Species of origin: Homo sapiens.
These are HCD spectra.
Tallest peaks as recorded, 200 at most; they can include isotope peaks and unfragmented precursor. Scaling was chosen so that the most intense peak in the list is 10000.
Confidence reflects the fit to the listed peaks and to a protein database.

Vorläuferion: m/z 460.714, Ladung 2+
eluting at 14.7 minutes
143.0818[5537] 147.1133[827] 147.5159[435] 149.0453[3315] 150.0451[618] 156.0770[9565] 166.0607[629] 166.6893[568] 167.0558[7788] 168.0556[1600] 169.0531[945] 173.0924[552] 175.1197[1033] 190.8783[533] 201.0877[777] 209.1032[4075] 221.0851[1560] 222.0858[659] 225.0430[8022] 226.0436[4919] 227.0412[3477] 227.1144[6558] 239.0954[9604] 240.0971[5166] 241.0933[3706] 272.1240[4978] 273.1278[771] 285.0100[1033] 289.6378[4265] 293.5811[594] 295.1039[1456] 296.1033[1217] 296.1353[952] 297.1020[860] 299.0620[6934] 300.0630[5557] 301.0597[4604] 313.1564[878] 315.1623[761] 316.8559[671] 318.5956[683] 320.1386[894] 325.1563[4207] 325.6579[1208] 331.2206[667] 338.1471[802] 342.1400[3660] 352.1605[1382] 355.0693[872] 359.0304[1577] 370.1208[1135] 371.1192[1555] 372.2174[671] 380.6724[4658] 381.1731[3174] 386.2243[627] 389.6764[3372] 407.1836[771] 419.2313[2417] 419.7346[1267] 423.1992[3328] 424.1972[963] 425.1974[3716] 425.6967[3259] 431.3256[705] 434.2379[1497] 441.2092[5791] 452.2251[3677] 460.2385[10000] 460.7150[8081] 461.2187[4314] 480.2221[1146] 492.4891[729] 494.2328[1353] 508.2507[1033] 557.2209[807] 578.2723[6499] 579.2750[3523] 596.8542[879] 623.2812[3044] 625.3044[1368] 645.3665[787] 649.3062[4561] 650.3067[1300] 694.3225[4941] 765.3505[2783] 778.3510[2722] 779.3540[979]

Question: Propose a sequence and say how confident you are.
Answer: AAEAHVDAH, 99%

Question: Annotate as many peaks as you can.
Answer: 156.0770: y1; 460.7150: p^2; 227.1144: y2; 578.2723: y5; 441.2092: y4; 143.0818: b2; 272.1240: b3; 694.3225: b7; 380.6724: y7-H2O^2; 649.3062: y6; 461.2187: p^2 M+1; 289.6378: y5^2; 325.1563: y6^2; 209.1032: y2-H2O; 425.1974: y8^2; 452.2251: a5; 342.1400: y3; 579.2750: y5 M+1; 389.6764: y7^2; 423.1992: y4-H2O; 425.6967: y8^2 M+1; 381.1731: y7-H2O^2 M+1; 765.3505: b8; 778.3510: y7; 352.1605: internal HVD; 650.3067: y6 M+1; 325.6579: y6^2 M+1; 480.2221: b5; 779.3540: y7 M+1; 320.1386: internal EAH-H2O; 338.1471: internal EAH; 201.0877: internal AE; 273.1278: b3 M+1; 173.0924: internal AE-CO

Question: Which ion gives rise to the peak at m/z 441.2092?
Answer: m/z 441.2092 is y4: the last 4 residues (VDAH), charge 1+.